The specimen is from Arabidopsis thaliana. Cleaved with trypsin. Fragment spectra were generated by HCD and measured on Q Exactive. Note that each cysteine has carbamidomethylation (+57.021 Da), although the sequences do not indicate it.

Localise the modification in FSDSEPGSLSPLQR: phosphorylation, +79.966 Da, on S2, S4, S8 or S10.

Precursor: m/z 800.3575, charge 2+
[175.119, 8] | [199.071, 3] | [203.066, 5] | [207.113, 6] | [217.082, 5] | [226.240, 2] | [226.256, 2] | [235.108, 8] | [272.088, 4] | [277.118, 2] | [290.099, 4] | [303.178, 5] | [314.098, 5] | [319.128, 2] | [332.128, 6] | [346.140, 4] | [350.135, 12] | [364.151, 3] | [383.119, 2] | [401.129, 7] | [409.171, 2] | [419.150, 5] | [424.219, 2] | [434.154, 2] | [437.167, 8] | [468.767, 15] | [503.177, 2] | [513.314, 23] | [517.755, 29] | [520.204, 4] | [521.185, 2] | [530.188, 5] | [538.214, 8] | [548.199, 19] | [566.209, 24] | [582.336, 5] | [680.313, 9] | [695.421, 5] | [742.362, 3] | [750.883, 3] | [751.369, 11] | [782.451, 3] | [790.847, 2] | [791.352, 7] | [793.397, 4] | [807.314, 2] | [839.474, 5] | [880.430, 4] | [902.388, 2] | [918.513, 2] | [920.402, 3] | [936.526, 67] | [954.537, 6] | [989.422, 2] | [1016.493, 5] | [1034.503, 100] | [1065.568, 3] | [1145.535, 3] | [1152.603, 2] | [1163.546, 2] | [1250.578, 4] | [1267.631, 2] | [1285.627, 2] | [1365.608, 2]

Result: site S10, FSDSEPGSLS(+79.97)PLQR. y_5 at 680.313, y_6 at 793.397 and b_9 at 920.402 can be explained by S10 but not by S8. Ion evidence (y_9++ at 517.755, b_5 at 566.209 and y_9 at 1034.503) fits S10, not S4. The evidence from y_9++ at 517.755, b_5 at 566.209 and y_9 at 1034.503 fits S10 and not S2.

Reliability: secure, 99%
Matched peaks: 175.119 is y_1, 199.071 is int. SE-H2O, 203.066 is int. SD, 207.113 is a_2, 217.082 is int. SE, 235.108 is b_2, 272.088 is int. SDS-H2O, 290.099 is int. SDS, 303.178 is y_2, 332.128 is b_3-H2O, 350.135 is b_3, 409.171 is a_4, 437.167 is b_4, 468.767 is y_9-H3PO4++, 513.314 is y_4, 517.755 is y_9++, 538.214 is a_5, 548.199 is b_5-H2O, 566.209 is b_5, 582.336 is y_5-H3PO4, 680.313 is y_5, 695.421 is y_6-H3PO4, 751.369 is parent-H3PO4++, 782.451 is y_7-H3PO4, 791.352 is parent-H2O++, 793.397 is y_6, 807.314 is b_8, 839.474 is y_8-H3PO4, 880.430 is y_7, 902.388 is b_9-H2O, 920.402 is b_9, 936.526 is y_9-H3PO4, 989.422 is b_10-H3PO4, 1016.493 is y_9-H2O, 1034.503 is y_9, 1065.568 is y_10-H3PO4, 1145.535 is y_10-H2O, 1152.603 is y_11-H3PO4, 1163.546 is y_10, 1250.578 is y_11, 1267.631 is y_12-H3PO4, 1365.608 is y_12